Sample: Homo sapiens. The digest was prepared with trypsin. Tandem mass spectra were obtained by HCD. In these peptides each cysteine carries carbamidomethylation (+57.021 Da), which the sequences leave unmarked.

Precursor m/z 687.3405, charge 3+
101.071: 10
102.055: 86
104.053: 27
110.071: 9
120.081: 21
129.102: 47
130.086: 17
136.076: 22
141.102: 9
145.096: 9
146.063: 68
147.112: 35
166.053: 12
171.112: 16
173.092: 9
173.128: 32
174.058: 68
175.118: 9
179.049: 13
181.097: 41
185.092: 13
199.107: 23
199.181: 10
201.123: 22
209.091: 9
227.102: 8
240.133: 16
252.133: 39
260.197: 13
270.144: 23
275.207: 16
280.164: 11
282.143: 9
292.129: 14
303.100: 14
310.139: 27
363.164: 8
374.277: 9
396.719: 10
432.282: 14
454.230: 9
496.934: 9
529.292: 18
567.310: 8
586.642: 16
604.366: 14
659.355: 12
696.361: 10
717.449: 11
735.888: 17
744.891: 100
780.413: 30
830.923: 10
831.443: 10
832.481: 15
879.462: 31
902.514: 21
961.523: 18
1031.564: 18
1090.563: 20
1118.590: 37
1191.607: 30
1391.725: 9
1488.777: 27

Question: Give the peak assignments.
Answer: y1 (147.112); y2 (275.207); y3 (374.277); y5 (604.366); y6 (717.449); y7 (832.481); y8 (961.523); y9 (1090.563); y10 (1191.607); y12 (1391.725); y12++ (696.361); y13 (1488.777); y13++ (744.891); y14++ (780.413); y16++ (879.462); y16+++ (586.642); b1 (174.058); b2 (303.100); y1-H2O (129.102); y1-NH3 (130.086); y13-H2O++ (735.888); a1 (146.063); int. TA-CO (145.096); int. PT-CO (171.112); int. TA (173.092); int. SL-CO (173.128); int. PT-H2O (181.097); int. PS (185.092); int. PT (199.107); int. SL (201.123); int. EP-H2O (209.091); int. EP (227.102); int. PTA-H2O (252.133); int. PTA (270.144); int. PTAPS (454.230); int. PTAPSL (567.310); imm E (102.055); imm M (104.053)

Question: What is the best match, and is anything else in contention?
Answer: (+42.01)-MEPTAPSLTEEDLTEVKK
ID confidence: 0.99